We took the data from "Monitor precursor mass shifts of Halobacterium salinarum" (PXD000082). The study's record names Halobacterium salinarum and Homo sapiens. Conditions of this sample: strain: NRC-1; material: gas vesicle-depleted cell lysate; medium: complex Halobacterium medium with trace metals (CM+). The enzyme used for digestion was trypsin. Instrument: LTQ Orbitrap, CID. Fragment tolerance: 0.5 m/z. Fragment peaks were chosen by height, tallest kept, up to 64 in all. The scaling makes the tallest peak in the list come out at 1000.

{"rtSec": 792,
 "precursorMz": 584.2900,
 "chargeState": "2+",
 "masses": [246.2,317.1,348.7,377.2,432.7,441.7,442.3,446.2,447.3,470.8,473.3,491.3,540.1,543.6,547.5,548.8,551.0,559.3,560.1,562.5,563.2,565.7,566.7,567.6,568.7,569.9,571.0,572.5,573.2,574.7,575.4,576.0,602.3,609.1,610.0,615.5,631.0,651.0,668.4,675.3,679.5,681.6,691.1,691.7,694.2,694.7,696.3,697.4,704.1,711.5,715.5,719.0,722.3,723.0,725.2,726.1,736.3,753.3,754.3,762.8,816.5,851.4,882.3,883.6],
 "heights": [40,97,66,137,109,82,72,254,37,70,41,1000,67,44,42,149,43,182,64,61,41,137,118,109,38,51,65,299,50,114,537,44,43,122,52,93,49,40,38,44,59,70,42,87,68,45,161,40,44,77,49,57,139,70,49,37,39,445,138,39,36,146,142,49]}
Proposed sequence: ADVEGHIEAAR, 0.99
Mods: none | Molecular formula: C48H78N16O18 | Calculated mass: 1166.5680 Da | Explained intensity: 59% | Bonds covered: 9 of 10 | Source protein: Uncharacterized protein (VNG_0125H, Q9HSQ5) | Neutral mass: 1166.565 Da
Fragment annotation:
246.2  y(2)
317.1  y(3)
377.2  y(7)^2
432.7  y(8)-H2O^2
441.7  y(8)^2
446.2  y(4)
447.3  y(4) isotope
491.3  y(9)^2
548.8  y(10)^2
559.3  y(5)
560.1  y(5) isotope
575.4  parent-H2O^2
609.1  b(6)
610.0  b(6) isotope
696.3  y(6)
697.4  y(6) isotope
722.3  b(7)
753.3  y(7)
754.3  y(7) isotope
851.4  b(8)
882.3  y(8)